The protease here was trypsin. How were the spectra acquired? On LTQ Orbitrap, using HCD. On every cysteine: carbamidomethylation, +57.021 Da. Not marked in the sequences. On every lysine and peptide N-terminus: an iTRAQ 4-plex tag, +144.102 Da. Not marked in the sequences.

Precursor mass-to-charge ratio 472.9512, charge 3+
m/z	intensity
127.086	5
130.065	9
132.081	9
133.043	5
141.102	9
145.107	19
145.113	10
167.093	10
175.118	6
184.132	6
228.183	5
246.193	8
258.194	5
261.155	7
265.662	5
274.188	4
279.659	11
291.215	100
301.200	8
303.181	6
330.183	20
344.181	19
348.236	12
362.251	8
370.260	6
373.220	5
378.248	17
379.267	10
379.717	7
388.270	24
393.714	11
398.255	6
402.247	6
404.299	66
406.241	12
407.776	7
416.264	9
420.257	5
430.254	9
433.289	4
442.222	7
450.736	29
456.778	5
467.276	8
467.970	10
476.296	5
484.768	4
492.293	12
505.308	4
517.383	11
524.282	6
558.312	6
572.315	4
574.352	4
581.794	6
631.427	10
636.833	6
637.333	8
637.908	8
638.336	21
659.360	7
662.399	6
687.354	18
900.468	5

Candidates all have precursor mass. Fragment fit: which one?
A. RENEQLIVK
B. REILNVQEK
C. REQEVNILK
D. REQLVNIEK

Choice C (REQEVNILK).

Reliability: very strong
What each peak is: 274.188 y1-NH3 | 279.659 b3++ | 291.215 y1 | 344.181 b4++ | 393.714 b5++ | 404.299 y2 | 430.254 b2 | 442.222 b6-NH3++ | 450.736 b6++ | 467.276 p-NH3+++ | 517.383 y3 | 558.312 b3 | 631.427 y4 | 659.360 a4 | 687.354 b4 | 900.468 b6